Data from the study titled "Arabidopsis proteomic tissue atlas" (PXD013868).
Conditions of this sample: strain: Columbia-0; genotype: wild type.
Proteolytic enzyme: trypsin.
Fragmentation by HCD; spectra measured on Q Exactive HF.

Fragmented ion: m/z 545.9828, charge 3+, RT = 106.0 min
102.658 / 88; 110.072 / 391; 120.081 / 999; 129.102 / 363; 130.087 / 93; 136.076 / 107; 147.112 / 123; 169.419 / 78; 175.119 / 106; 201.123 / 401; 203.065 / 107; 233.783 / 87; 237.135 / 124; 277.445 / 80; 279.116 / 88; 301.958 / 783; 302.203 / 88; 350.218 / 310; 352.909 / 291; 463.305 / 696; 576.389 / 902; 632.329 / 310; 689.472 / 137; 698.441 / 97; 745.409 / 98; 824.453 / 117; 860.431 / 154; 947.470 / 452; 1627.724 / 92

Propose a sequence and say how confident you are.
HVLLLISDLENIEK (near certain)

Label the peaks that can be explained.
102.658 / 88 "unknown"; 110.072 / 391 "immonium H"; 120.081 / 999 "unknown"; 129.102 / 363 "y1-18"; 130.087 / 93 "y1-17"; 136.076 / 107 "unknown"; 147.112 / 123 "y1"; 169.419 / 78 "unknown"; 175.119 / 106 "unknown"; 201.123 / 401 "int IS"; 203.065 / 107 "int SD"; 233.783 / 87 "unknown"; 237.135 / 124 "b2"; 277.445 / 80 "unknown"; 279.116 / 88 "unknown"; 301.958 / 783 "unknown"; 302.203 / 88 "unknown"; 350.218 / 310 "b3"; 352.909 / 291 "unknown"; 463.305 / 696 "b4"; 576.389 / 902 "b5"; 632.329 / 310 "y5"; 689.472 / 137 "b6"; 698.441 / 97 "unknown"; 745.409 / 98 "y6"; 824.453 / 117 "unknown"; 860.431 / 154 "y7"; 947.470 / 452 "y8"; 1627.724 / 92 "unknown"

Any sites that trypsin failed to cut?
Missed sites: 0.